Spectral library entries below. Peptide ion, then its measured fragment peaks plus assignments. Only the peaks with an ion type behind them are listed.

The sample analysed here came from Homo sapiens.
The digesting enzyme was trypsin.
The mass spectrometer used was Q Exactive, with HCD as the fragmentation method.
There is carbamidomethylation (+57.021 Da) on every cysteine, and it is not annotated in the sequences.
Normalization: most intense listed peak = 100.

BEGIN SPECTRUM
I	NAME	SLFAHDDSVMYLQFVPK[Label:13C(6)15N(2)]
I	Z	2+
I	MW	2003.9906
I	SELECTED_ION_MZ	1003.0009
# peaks
101.071/12 Q immonium;
104.053/9 M immonium;
110.071/21 H immonium;
120.081/42 F immonium;
136.076/44 Y immonium;
137.116/23 y1-H2O;
155.127/19 y1;
173.128/14 a2;
201.123/18 b2;
209.104/4 int(AH);
234.170/17 y2-H2O;
242.149/13 int(LQ);
252.179/100 y2;
253.093/5 int(HD);
276.133/4 int(QF);
277.156/4 int(YL);
324.131/4 int(AHD);
348.191/11 b3;
351.247/10 y3;
389.217/4 int(LQF);
405.215/5 int(YLQ);
528.292/7 a5;
556.283/6 b5;
633.773/6 b11++;
671.312/6 b6;
786.338/5 b7;
793.889/4 y13++;
873.366/5 b8;
954.426/10 b9-H2O;
972.438/13 b9;
1103.479/25 b10;
1266.542/18 b11;
1379.624/9 b12;
1507.689/6 b13
END SPECTRUM
Confidence: confident

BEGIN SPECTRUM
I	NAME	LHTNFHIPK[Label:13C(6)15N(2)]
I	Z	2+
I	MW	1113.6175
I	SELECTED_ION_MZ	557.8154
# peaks
110.071/74 H immonium;
120.081/12 F immonium;
137.116/44 y1-H2O;
155.127/45 y1;
223.155/16 a2;
234.170/25 y2-H2O;
251.150/51 b2;
252.179/100 y2;
500.223/30 int(HTNF);
585.310/10 a5;
613.307/28 b5;
732.354/10 b6-H2O;
750.367/22 b6
END SPECTRUM
Confidence: confident